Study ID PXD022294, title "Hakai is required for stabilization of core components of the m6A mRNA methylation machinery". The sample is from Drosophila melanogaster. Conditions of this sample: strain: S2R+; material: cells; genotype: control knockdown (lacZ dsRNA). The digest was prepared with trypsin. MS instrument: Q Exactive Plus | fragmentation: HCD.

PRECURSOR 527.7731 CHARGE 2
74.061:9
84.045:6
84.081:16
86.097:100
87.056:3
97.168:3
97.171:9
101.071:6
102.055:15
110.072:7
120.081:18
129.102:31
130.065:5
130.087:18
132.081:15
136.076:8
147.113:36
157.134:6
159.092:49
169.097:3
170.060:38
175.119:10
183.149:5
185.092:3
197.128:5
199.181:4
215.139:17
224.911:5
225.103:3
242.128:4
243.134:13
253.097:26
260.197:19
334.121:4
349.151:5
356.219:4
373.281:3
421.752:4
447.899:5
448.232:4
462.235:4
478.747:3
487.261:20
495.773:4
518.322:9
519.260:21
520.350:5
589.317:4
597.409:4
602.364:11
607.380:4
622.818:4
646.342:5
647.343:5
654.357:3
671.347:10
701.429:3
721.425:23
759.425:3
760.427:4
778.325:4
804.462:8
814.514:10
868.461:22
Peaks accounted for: 147.113 is y1; 260.197 is y2; 373.281 is y3; 520.350 is y4; 607.380 is y5; 721.425 is y6; 868.461 is y7; 334.121 is b2; 129.102 is y1-18; 130.087 is y1-17; 804.462 is y7-64; 778.325 is b6-17; 495.773 is prec-64^2; 519.260 is prec-17^2; 349.151 is internal NSF; 462.235 is internal NSFL; 84.081 is imm K-17; 86.097 is imm L/I; 87.056 is imm N; 120.081 is imm F; 159.092 is imm W
Putative peptide: WM[Oxidation]NSFLIK
Chance of being right: 99%
PTMs: oxidation on M2
Chemical formula: C50H75N11O12S
Calculated monoisotopic mass: 1053.5317 Da
Error: -0.1 ppm
Share of listed intensity explained: 54%
Backbone bonds with an ion: 7 of 7
Organism: Drosophila melanogaster
Order not shown by the fragments: none